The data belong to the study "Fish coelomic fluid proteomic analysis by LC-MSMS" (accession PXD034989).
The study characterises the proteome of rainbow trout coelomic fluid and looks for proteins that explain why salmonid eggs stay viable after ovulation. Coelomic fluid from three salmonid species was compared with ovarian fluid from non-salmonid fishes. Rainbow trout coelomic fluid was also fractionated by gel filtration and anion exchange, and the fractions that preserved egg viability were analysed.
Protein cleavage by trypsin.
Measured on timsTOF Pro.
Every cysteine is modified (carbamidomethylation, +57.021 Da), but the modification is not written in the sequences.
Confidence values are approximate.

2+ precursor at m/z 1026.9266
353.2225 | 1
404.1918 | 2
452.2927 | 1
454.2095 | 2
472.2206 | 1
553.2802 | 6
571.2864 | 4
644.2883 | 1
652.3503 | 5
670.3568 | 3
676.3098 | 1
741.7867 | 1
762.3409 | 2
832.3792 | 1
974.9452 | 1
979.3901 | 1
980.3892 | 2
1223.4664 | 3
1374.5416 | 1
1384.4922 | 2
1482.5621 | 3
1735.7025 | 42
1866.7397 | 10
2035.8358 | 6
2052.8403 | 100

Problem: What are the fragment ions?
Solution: y3 at 404.1918 | y7 at 762.3409 | y9 at 979.3901 | y11 at 1223.4664 | y13 at 1482.5621 | y13++ at 741.7867 | y16 at 1735.7025 | y17 at 1866.7397 | b5 at 472.2206 | b6 at 571.2864 | b7 at 670.3568 | b5-H2O at 454.2095 | b6-H2O at 553.2802 | b7-H2O at 652.3503 | p at 2052.8403

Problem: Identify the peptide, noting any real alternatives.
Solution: VSMPGVVCEDGCSGDVCPK (almost certain, 99%)

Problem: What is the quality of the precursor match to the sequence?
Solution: Compared with the calculated m/z (1026.9283), the error amounts to -1.7 ppm.